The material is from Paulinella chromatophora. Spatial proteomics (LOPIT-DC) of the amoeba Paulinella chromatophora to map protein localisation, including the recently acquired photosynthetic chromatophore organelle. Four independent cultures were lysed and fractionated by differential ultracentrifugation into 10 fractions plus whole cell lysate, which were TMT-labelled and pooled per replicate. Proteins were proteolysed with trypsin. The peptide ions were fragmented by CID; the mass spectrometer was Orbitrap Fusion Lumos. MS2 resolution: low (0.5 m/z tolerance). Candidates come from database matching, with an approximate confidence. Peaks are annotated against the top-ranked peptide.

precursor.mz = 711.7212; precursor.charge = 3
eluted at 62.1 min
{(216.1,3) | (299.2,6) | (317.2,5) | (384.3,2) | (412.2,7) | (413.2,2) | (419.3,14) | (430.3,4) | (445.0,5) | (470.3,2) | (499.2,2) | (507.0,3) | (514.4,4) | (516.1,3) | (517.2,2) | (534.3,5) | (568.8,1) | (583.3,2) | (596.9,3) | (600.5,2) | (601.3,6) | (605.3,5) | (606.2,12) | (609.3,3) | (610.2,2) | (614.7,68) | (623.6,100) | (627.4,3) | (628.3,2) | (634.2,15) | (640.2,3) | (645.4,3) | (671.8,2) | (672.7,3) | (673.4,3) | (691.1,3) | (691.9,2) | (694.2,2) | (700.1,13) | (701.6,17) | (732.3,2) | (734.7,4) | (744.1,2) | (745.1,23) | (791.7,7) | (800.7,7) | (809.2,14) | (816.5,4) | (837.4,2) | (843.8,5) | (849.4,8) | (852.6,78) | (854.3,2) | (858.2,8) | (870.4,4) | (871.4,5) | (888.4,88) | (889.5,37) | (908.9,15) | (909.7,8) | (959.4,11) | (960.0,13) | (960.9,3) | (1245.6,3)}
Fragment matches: y3 419.3; y4 534.3; y11^2 701.6; y12^2 745.1; y13^2 809.2; y14^2 852.6; y15^2 908.9; y16^2 960.0; b2 216.1; b3 317.2; b4 430.3; b6 645.4; b7 732.3; b15^2 858.2; y16-H2O^3 634.2; b3-H2O 299.2; b4-H2O 412.2; b5-H2O 499.2; b6-H2O 627.4; y9^2 or b10^2 623.6; b15-H2O^2 or b15-NH3^2 849.4; y8 or b9 888.4; b4-H2O isotope 413.2
Suggested sequence: TNTISQSGVK[TMT6plex]PGSIDPFR
Conf.: 99%
Chemical formula: C90[13C]4H154N25[15N]O30
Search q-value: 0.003
Precursor neutral mass: 2132.142 Da
Order not shown by the fragments: T1-N2, G8-I14, P16-R18